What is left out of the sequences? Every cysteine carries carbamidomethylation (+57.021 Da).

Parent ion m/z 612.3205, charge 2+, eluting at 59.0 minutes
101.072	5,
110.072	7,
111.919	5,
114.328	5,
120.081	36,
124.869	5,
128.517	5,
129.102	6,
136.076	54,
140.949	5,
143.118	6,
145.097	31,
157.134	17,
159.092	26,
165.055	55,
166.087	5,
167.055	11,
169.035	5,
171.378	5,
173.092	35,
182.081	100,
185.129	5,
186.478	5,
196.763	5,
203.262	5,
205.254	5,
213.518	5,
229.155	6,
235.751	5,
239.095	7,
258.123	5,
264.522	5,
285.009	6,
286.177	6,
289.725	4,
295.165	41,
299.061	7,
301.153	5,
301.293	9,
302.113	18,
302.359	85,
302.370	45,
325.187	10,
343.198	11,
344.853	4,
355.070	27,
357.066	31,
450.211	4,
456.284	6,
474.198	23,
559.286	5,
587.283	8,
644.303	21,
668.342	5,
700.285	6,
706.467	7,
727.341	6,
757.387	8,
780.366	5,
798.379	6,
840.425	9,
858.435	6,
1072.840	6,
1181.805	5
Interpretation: TAWDIGITALY (0.99)
Modified residues: none
Error: +2.5 ppm
Bond coverage: 8 of 10
Measured neutral mass: 1222.626 Da
Termini: one end was not made by the enzyme
Stretches of unproven order: T1-A2, W3-D4
Explained peaks: 182.08 [y1] | 295.17 [y2] | 173.09 [b2] | 474.20 [b4] | 587.28 [b5] | 644.30 [b6] | 757.39 [b7] | 858.44 [b8] | 840.43 [b8-H2O] | 145.10 [a2] | 559.29 [a5] | 286.18 [ITA internal] | 343.20 [GITA internal] | 136.08 [imm. Y] | 159.09 [imm. W]

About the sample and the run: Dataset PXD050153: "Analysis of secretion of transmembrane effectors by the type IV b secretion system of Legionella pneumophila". The sample derives from Legionella pneumophila. Proteins were subjected to digestion with trypsin. Recorded with HCD fragmentation (instrument: Q Exactive).